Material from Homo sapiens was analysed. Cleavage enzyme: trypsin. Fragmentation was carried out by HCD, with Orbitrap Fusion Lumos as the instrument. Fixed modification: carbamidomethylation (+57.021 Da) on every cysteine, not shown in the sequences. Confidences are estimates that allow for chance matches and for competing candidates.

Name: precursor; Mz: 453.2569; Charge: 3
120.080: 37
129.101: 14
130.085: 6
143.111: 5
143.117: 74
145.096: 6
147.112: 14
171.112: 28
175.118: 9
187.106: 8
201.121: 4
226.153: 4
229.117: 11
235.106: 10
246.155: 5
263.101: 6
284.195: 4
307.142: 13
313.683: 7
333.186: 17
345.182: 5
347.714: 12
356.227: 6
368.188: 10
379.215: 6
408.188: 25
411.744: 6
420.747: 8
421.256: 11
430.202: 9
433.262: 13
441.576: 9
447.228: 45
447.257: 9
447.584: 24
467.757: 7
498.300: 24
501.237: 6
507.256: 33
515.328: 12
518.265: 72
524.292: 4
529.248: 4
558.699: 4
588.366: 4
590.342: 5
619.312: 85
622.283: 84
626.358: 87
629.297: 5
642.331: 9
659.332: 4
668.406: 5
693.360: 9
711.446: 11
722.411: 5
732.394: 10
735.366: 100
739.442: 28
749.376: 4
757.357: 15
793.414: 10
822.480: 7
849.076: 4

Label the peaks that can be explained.
175.118 y1, 246.155 y2, 333.186 y3, 447.228 y4, 518.265 y5, 619.312 y6, 732.394 y7, 498.300 b4, 626.358 b5, 313.683 b5²⁺, 739.442 b6, 420.747 b7²⁺, 430.202 y4-NH3, 501.237 y5-NH3, 722.411 b6-NH3, 822.480 b7-H2O, 411.744 b7-H2O²⁺, 711.446 a6, 201.121 internal-LD-CO, 229.117 internal-LD

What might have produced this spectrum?
1) LRLDQLTANSAR (prob. 99%)
Likely also present: GLLDVTCK (2+), giving 147.112 y1, 171.112 b2, 284.195 b3, 307.142 y2, 408.188 y3, 507.256 y4, 622.283 y5, 735.366 y6